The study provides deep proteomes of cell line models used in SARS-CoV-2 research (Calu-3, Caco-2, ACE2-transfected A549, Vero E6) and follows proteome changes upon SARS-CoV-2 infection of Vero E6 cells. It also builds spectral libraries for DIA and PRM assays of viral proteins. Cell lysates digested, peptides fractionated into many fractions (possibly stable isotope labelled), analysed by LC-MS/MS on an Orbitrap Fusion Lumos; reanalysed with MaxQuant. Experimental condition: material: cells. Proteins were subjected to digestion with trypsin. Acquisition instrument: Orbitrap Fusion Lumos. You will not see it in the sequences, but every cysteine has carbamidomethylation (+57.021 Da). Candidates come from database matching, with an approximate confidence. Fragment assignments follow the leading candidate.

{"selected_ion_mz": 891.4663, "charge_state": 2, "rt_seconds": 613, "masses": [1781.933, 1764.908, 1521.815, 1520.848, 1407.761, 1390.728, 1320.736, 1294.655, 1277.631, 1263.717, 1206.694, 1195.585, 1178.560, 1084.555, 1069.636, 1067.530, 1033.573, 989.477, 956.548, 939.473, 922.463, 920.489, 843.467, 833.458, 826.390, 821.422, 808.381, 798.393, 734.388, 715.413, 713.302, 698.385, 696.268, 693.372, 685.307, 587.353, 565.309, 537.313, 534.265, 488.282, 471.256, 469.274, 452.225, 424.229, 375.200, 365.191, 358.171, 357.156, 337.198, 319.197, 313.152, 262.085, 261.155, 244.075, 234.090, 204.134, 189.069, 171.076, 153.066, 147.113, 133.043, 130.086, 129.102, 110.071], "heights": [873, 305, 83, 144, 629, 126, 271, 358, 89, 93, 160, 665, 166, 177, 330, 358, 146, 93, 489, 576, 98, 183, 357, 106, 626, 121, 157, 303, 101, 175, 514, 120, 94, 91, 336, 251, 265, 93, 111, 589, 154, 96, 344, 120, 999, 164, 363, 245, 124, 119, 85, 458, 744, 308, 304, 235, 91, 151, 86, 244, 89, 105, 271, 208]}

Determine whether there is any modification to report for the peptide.
No, there is none to report.

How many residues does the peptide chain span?
It has 17 residues.

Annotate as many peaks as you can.
147.11 y_1 +K, 204.13 y_2 +G, 261.16 y_3 +G, 375.20 y_4 +N, 488.28 y_5 +I, 587.35 y_6 +V, 715.41 y_7 +Q, 843.47 y_8 +Q, 956.55 y_9 +I, 1069.64 y_10 +L, 1206.69 y_11 +H, 1263.72 y_12 +G, 1320.74 y_13 +G, 1520.85 y_15 +LS, 262.09 b_2 +CT, 713.30 b_7, 826.39 b_8 +L, 939.47 b_9 +I, 1067.53 b_10 +Q, 534.27 b_10++, 1195.59 b_11 +Q, 1294.66 b_12 +V, 129.10 y_1-H2O, 130.09 y_1-NH3, 358.17 y_4-NH3, 471.26 y_5-NH3, 698.39 y_7-NH3, 244.08 b_2-H2O, 357.16 b_3-H2O, 808.38 b_8-H2O, 1178.56 b_11-NH3, 1277.63 b_12-NH3, 133.04 a_1, 234.09 a_2, 685.31 a_7, 798.39 a_8, 1781.93 parent, 365.19 internal GGHL, 469.27 internal IQQV, 110.07 imm(H)

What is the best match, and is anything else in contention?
{"CTLSGGHLIQQVINGGK": "98%"}

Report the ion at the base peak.
m/z 375.200 is due to y_4, that is, the last 4 residues (NGGK), charge 1+.